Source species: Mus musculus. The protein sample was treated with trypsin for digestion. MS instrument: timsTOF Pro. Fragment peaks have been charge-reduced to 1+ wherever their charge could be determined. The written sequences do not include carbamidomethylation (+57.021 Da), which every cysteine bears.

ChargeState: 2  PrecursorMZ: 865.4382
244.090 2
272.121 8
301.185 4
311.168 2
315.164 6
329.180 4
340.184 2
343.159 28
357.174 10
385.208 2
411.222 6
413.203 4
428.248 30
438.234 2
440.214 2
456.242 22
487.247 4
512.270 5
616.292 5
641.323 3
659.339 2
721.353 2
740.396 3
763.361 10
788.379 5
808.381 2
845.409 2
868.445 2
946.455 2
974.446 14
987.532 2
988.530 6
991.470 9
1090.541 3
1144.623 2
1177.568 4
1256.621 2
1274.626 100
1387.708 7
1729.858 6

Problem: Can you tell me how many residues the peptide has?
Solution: Peptide length = 17 residues.

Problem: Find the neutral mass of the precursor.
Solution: From (m/z − 1.00728) × 2 we get 1728.862 Da.

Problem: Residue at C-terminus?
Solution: Lysine (K).

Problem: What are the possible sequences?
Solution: {"VGDAIPSVEVFEGEPGK": 0.99}

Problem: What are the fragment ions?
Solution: {"244.090": "internal-GDA", "272.121": "b3+", "301.185": "y3+", "315.164": "a4+", "343.159": "b4+", "357.174": "internal-GDAI", "413.203": "y4-NH3+", "428.248": "a5+", "438.234": "b5-H2O+", "456.242": "b5+", "487.247": "y5+", "512.270": "internal-PSVEV", "616.292": "y6+", "659.339": "internal-PSVEVF", "721.353": "y14-NH3++", "763.361": "y7+", "845.409": "y8-NH3+", "868.445": "b9+", "974.446": "y9-NH3+", "991.470": "y9+", "1090.541": "y10+", "1177.568": "y11+", "1256.621": "y12-H2O+", "1274.626": "y12+", "1387.708": "y13+", "1729.858": "precursor+"}